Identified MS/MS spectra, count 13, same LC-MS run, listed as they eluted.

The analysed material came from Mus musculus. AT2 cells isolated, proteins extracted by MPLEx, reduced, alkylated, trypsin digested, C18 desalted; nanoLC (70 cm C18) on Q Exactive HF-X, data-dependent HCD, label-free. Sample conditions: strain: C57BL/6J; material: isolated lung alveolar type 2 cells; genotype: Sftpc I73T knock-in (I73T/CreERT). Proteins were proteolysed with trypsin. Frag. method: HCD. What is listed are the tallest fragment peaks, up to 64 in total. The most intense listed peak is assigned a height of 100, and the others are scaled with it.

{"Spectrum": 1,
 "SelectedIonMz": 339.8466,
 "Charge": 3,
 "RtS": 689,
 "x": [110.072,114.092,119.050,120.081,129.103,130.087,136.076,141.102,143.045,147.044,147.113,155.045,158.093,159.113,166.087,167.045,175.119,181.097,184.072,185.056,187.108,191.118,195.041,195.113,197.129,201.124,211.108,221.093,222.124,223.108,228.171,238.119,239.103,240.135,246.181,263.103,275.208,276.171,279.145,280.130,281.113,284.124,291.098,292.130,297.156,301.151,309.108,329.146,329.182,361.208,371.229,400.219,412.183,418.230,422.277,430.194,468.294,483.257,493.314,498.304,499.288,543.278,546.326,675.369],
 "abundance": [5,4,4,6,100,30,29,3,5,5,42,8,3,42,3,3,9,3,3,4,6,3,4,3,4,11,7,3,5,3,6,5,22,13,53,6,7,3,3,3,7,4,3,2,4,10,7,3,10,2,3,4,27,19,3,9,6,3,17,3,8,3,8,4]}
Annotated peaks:
147.113	y1 +K
246.181	y2 +V
361.208	y3 +D
418.230	y4 +G
546.326	y5 +K
675.369	y6 +E
129.103	y1-H2O
130.087	y1-NH3
228.171	y2-H2O
400.219	y4-H2O
329.182	y6-H2O^2+
301.151	internal KGD
371.229	internal LEK
430.194	internal EKGD
Call: NDLEKGDVK, probability 99%
Formula: C42H72N12O17
Precursor error: +4.1 ppm
Share of listed intensity explained: 46%
Bonds covered: 6 of 8
Protein: Coatomer subunit beta (Copb1, Q9JIF7)

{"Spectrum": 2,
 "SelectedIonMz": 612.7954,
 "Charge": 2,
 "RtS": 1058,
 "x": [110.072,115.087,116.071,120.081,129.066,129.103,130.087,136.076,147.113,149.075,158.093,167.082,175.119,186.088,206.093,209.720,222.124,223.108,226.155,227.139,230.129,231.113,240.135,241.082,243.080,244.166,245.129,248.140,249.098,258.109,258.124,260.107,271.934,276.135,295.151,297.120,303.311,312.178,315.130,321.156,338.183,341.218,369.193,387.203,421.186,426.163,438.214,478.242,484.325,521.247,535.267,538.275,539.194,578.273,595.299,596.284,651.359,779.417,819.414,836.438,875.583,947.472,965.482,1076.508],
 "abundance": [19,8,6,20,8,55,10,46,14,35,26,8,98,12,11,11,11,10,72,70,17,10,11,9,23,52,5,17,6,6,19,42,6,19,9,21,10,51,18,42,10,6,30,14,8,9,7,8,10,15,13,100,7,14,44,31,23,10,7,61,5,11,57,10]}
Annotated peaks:
175.119	y1 +R
312.178	y2 +H
538.275	y4 +PE
651.359	y5 +L
779.417	y6 +Q
836.438	y7 +G
965.482	y8 +E
260.107	b2 +MQ
158.093	y1-NH3
295.151	y2-NH3
521.247	y4-NH3
819.414	y7-NH3
947.472	y8-H2O
1076.508	y9-NH3
243.080	b2-NH3
297.120	internal QEG-H2O
315.130	internal QEG
110.072	immonium H
Call: MQEGQLPEHR, probability 99%
Formula: C50H81N17O17S
Precursor error: +3.7 ppm
Share of listed intensity explained: 41%
Bonds covered: 7 of 9
Protein: Periplakin (Ppl, Q9R269)

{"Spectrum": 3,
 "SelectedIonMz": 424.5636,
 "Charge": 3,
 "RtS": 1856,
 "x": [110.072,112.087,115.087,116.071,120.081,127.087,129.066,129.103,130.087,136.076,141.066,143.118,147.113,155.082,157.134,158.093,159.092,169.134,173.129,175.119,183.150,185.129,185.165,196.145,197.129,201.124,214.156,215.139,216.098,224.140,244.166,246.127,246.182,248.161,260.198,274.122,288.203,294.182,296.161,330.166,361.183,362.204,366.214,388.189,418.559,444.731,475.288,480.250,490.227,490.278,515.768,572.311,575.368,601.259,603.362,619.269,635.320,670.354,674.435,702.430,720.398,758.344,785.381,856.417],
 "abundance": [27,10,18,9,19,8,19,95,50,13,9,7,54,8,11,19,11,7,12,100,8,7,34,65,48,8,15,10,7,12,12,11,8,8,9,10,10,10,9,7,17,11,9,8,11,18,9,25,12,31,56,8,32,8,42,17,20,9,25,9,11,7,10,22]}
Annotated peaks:
175.119	y1 +R
361.183	y3 +AD
490.227	y4 +E
619.269	y5 +E
388.189	y6^2+ +R
444.731	y7^2+ +L
480.250	y8^2+ +A
515.768	y9^2+ +A
572.311	y10^2+ +L
158.093	y1-NH3
601.259	y5-H2O
758.344	y6-NH3
224.140	b2-H2O
296.161	b3-NH3
366.214	b4-H2O
214.156	a2
418.559	precursor-H2O^3+
112.087	immonium R-NH3
Call: QLAALREEADR, probability 99%
Formula: C52H90N18O19
Precursor error: +4.7 ppm
Share of listed intensity explained: 29%
Bonds covered: 9 of 10
Protein: Cingulin (Cgn, P59242)

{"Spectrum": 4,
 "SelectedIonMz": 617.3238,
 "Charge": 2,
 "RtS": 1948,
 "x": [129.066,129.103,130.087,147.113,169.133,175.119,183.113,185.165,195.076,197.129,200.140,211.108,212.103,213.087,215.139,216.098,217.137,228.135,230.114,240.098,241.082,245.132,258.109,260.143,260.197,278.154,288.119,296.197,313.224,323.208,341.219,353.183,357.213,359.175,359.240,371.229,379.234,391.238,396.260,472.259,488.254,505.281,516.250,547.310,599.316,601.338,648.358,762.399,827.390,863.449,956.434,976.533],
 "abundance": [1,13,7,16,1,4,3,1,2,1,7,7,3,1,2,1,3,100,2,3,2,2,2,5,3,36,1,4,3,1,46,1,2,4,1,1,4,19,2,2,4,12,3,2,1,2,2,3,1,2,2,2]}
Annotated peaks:
147.113	y1 +K
260.197	y2 +L
547.310	y5 +SAE
648.358	y6 +T
762.399	y7 +N
863.449	y8 +T
976.533	y9 +L
258.109	b2 +QE
129.103	y1-H2O
130.087	y1-NH3
371.229	y3-H2O
240.098	b2-H2O
241.082	b2-NH3
353.183	b3-H2O
827.390	b8-H2O
956.434	b9-H2O
230.114	a2
Call: QELTNTSAELK, probability 90%
Formula: C51H88N14O21
Precursor error: +6.6 ppm
Share of listed intensity explained: 18%
Bonds covered: 7 of 10
Protein: Leucine-rich repeat-containing protein 45 (Lrrc45, Q8CIM1)

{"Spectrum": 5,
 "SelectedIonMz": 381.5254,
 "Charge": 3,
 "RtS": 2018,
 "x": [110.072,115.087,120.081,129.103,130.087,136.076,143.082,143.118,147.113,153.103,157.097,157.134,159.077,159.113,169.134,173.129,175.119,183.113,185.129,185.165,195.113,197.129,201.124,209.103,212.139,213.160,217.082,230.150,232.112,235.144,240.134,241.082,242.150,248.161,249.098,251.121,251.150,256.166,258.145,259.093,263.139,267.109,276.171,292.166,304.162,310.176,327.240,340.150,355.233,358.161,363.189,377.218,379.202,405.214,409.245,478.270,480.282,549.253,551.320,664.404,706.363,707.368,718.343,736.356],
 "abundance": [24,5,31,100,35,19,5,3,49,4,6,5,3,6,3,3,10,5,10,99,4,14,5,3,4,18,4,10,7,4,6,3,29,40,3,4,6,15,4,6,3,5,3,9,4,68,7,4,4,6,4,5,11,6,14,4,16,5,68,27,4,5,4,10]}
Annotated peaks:
147.113	y1 +K
248.161	y2 +T
379.202	y3 +M
478.270	y4 +V
304.162	y5^2+ +E
736.356	y6 +E
129.103	y1-H2O
130.087	y1-NH3
230.150	y2-H2O
718.343	y6-H2O
251.121	a2
340.150	internal EEV-H2O
358.161	internal EEV
405.214	internal FKE
120.081	immonium F
Call: MFKEEVMTK, probability 99%
Formula: C50H83N11O15S2
Precursor error: +2.8 ppm
Share of listed intensity explained: 35%
Bonds covered: 6 of 8
Protein: Hydroxylysine kinase (Hykk, Q5U5V2)

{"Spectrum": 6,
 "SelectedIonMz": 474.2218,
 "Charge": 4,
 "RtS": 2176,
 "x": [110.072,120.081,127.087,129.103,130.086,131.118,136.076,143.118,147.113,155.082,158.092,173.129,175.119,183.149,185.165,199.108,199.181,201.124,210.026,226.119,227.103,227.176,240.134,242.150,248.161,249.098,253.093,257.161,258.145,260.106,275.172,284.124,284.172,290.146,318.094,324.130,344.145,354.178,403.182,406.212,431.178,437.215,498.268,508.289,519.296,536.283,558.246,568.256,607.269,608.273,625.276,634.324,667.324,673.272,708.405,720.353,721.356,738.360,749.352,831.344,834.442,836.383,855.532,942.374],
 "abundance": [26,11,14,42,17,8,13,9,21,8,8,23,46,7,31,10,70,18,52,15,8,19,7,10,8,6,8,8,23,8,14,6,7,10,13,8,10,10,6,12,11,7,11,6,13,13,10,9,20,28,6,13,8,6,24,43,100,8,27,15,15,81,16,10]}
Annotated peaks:
147.113	y1 +K
284.172	y2 +H
558.246	y4 +NC[Carbamidomethyl]
673.272	y5 +D
831.344	y7 +GT
536.283	b5
667.324	b6 +M
129.103	y1-H2O
130.086	y1-NH3
942.374	y8-H2O
185.165	a2
508.289	a5
110.072	immonium H
Call: VLDHAMIGPEGTDNC[Carbamidomethyl]HK, probability 90%
Formula: C78H124N24O27S2
Precursor error: +3.8 ppm
Share of listed intensity explained: 18%
Bonds covered: 7 of 16
Protein: Beta-catenin-like protein 1 (Ctnnbl1, Q9CWL8)

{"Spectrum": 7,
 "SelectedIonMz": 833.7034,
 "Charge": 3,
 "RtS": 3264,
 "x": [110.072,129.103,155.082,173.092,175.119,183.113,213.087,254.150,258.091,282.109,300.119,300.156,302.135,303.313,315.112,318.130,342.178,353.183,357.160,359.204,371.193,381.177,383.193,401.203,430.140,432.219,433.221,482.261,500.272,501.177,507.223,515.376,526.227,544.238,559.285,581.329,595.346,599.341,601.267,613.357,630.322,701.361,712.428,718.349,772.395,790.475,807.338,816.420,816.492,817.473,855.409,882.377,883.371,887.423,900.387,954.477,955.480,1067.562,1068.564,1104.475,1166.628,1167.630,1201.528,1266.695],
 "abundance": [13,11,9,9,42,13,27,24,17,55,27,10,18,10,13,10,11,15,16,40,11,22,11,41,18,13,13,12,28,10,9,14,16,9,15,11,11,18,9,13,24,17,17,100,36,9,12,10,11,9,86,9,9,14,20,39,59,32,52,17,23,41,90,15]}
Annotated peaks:
175.119	y1 +R
359.204	y3 +PS
559.285	y5 +AE
630.322	y6 +A
701.361	y7 +A
772.395	y8 +A
887.423	y9 +D
1104.475	y11 +GC[Carbamidomethyl]
1201.528	y12 +P
601.267	y12^2+
544.238	b5
900.387	b8 +PC[Carbamidomethyl]V
342.178	y3-NH3
213.087	b2-NH3
526.227	b5-H2O
882.377	b8-H2O
883.371	b8-NH3
254.150	internal VPG
282.109	internal PDS-H2O
300.119	internal PDS
302.135	internal DSV
315.112	internal PGC[Carbamidomethyl]
357.160	internal PC[Carbamidomethyl]V
430.140	internal PGC[Carbamidomethyl]D
501.177	internal QDPC[Carbamidomethyl]
Call: QTAQDPC[Carbamidomethyl]VPDSVPGC[Carbamidomethyl]DAAAAEPSR, probability 90%
Formula: C100H159N31O40S2
Precursor error: +3.3 ppm
Share of listed intensity explained: 41%
Bonds covered: 11 of 23
Protein: RNA cytosine C(5)-methyltransferase NSUN2 (Nsun2, Q1HFZ0)

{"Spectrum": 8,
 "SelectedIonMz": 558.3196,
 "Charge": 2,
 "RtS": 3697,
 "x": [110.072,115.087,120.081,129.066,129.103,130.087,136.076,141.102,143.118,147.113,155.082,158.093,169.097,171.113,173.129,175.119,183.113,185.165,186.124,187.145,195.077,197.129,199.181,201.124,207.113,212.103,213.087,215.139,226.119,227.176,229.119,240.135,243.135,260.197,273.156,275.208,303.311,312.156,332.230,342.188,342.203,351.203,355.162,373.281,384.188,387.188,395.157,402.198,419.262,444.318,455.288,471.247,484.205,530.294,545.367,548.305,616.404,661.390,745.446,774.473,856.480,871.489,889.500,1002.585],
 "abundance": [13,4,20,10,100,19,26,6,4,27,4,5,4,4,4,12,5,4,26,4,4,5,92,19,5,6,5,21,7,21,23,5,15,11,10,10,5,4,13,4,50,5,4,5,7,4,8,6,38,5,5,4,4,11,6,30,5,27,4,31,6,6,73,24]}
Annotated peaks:
147.113	y1 +K
260.197	y2 +L
373.281	y3 +L
444.318	y4 +A
545.367	y5 +T
616.404	y6 +A
745.446	y7 +E
243.135	b2 +LE
129.103	y1-H2O
130.087	y1-NH3
856.480	y8-NH3
215.139	a2
Call: LEQEATALLK, probability 90%
Formula: C49H86N12O17
Precursor error: +1.1 ppm
Share of listed intensity explained: 23%
Bonds covered: 8 of 9
Protein: Tetratricopeptide repeat protein 21A (Ttc21a, Q8C0S4)

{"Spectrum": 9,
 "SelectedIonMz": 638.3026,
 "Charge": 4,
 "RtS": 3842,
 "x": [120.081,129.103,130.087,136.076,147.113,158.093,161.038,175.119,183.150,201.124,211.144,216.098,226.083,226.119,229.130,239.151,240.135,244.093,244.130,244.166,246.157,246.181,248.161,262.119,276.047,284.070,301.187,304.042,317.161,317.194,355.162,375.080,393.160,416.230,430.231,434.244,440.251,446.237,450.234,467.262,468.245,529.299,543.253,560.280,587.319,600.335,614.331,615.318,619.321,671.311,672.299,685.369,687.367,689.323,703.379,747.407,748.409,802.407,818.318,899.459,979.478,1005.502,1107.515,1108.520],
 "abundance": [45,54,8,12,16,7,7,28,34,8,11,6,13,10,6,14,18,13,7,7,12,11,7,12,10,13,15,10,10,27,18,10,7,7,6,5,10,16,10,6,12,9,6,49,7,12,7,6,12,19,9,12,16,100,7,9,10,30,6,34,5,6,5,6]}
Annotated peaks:
175.119	y1 +R
246.157	y2 +A
317.194	y3 +A
446.237	y4 +E
560.280	y5 +N
689.323	y6 +E
802.407	y7 +I
899.459	y8 +P
450.234	y8^2+
703.379	b6
158.093	y1-NH3
229.130	y2-NH3
543.253	y5-NH3
671.311	y6-H2O
672.299	y6-NH3
239.151	b2-H2O
240.135	b2-NH3
355.162	b3-NH3
467.262	b4-H2O
468.245	b4-NH3
614.331	b5-H2O
615.318	b5-NH3
685.369	b6-H2O
183.150	internal PI-CO
211.144	internal PI
216.098	internal EN-CO
226.083	internal EN-H2O
244.093	internal EN
244.130	internal KD
120.081	immonium F
Call: QKDIFAMDDKSENEPIENEAAR, probability 90%
Formula: C106H168N30O41S
Precursor error: +4.3 ppm
Share of listed intensity explained: 62%
Bonds covered: 9 of 21
Protein: Succinate--CoA ligase [GDP-forming] subunit beta, mitochondrial (Suclg2, Q9Z2I8)

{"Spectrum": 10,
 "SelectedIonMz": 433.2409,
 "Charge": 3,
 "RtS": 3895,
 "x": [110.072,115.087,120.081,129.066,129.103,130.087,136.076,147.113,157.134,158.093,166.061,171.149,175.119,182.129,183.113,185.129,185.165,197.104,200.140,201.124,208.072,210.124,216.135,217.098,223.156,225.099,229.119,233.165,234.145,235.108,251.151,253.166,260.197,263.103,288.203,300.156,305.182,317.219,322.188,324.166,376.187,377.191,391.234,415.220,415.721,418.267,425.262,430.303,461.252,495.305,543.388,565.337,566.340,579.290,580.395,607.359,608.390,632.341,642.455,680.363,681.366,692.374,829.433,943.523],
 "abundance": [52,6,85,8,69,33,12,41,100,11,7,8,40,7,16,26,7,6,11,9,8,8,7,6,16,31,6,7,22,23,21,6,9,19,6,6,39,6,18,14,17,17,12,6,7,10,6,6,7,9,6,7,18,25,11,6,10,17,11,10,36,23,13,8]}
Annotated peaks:
175.119	y1 +R
322.188	y2 +F
579.290	y4 +QE
692.374	y5 +I
829.433	y6 +H
415.220	y6^2+
129.066	b2 +GA
158.093	y1-NH3
110.072	immonium H
120.081	immonium F
Call: GAQVIHIQEFR, probability 99%
Formula: C58H92N18O16
Precursor error: +5.4 ppm
Share of listed intensity explained: 25%
Bonds covered: 6 of 10
Protein: Dynein axonemal assembly factor 3 (Dnaaf3, Q3UYV8)

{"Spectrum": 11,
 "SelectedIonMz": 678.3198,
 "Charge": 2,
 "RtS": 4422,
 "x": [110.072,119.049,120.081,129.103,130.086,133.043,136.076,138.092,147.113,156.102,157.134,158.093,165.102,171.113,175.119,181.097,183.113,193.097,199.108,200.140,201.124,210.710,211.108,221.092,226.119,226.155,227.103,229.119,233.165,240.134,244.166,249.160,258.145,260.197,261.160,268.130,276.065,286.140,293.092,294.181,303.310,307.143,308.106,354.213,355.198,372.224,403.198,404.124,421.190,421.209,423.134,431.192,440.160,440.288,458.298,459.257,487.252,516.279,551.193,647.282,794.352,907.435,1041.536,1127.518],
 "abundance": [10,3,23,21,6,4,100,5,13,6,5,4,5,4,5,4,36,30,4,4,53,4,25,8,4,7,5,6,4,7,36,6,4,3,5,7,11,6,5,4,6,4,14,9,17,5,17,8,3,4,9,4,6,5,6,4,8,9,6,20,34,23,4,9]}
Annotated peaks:
147.113	y1 +K
244.166	y2 +P
372.224	y3 +Q
487.252	y4 +D
647.282	y5 +C[Carbamidomethyl]
794.352	y6 +F
907.435	y7 +I
1127.518	y9 +GY
229.119	b2 +EV
286.140	b3 +G
129.103	y1-H2O
130.086	y1-NH3
226.155	y2-H2O
354.213	y3-H2O
355.198	y3-NH3
211.108	b2-H2O
268.130	b3-H2O
431.192	b4-H2O
201.124	a2
258.145	a3
193.097	internal GY-CO
221.092	internal GY
226.119	internal QP
233.165	internal IF-CO
261.160	internal IF
276.065	internal C[Carbamidomethyl]D
308.106	internal FC[Carbamidomethyl]
404.124	internal C[Carbamidomethyl]DQ
421.190	internal IFC[Carbamidomethyl]
423.134	internal FC[Carbamidomethyl]D
551.193	internal FC[Carbamidomethyl]DQ
120.081	immonium F
133.043	immonium C(cam)
136.076	immonium Y
Call: EVGYIFC[Carbamidomethyl]DQPK, probability 99%
Formula: C61H90N14O19S
Precursor error: +1.7 ppm
Share of listed intensity explained: 74%
Bonds covered: 9 of 10
Protein: Mucin-2 (Muc5b, E9Q5I3)

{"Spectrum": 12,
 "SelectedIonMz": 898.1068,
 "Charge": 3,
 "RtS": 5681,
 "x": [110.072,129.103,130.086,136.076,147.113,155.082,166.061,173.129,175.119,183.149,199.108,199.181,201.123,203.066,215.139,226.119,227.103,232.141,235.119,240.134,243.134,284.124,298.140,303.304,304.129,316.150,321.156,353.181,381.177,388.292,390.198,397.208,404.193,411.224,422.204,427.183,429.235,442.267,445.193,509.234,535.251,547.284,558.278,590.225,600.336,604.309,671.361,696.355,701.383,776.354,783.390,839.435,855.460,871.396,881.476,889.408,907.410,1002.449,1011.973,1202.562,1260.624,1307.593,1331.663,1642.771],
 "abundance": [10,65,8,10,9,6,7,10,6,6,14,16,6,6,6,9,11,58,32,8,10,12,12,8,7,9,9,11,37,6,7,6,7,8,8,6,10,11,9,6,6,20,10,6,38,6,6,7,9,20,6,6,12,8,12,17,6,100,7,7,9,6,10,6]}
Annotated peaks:
175.119	y1 +R
232.141	y2 +G
547.284	y5 +TVD
776.354	y7 +ND
1002.449	y9 +PE
1202.562	y11 +SI
429.235	b4
671.361	b6 +LE
411.224	b4-H2O
199.181	a2
284.124	internal PGE
298.140	internal LDS-H2O
316.150	internal LDS
381.177	internal EPPG
445.193	internal DSLE
535.251	internal PPGEPG
Call: LLDSLEPPGEPGPSTSIPENDTVDGR, probability 90%
Formula: C114H182N30O45
Precursor error: +4.1 ppm
Share of listed intensity explained: 40%
Bonds covered: 8 of 25
Protein: TFG protein (Tfg, Q9Z1A1)

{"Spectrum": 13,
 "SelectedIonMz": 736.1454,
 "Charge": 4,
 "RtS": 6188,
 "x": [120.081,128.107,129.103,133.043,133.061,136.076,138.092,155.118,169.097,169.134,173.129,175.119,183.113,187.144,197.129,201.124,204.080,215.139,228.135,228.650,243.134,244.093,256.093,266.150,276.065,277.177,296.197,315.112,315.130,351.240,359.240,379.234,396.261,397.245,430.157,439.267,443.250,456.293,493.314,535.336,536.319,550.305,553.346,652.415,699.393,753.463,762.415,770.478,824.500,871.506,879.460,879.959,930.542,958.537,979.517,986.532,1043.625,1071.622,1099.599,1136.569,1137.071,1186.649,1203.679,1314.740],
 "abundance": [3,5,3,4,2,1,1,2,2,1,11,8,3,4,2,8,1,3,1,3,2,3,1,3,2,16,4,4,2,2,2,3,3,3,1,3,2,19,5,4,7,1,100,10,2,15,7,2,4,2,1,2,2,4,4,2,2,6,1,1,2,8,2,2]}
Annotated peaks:
175.119	y1 +R
359.240	y3 +AI
456.293	y4 +P
228.650	y4^2+
553.346	y5 +P
277.177	y5^2+
652.415	y6 +V
753.463	y7 +T
824.500	y8 +A
201.124	b2 +VT
443.250	b4 +LE
762.415	b6 +YR
958.537	b8 +PV
1071.622	b9 +I
536.319	b9^2+
1186.649	b10 +D
1314.740	b11 +K
979.517	b17^2+
439.267	y4-NH3
183.113	b2-H2O
296.197	b3-H2O
699.393	b12-H2O^2+
1136.569	b20-H2O^2+
1137.071	b20-NH3^2+
173.129	a2
930.542	a8
1043.625	a9
169.097	internal PA
169.134	internal PV-CO
187.144	internal TL-CO
197.129	internal PV
215.139	internal TL
228.135	internal LN
243.134	internal LE
244.093	internal NE
266.150	internal PPA
276.065	internal DC[Carbamidomethyl]
315.130	internal NEA
379.234	internal PPAI
430.157	internal NEAD
133.043	immonium C(cam)
136.076	immonium Y
Call: VTLEYRPVIDKTLNEADC[Carbamidomethyl]ATVPPAIR, probability 99%
Formula: C129H213N35O41S
Precursor error: +5.0 ppm
Share of listed intensity explained: 84%
Bonds covered: 15 of 25
Protein: Succinate dehydrogenase [ubiquinone] flavoprotein subunit, mitochondrial (Sdha, Q8K2B3)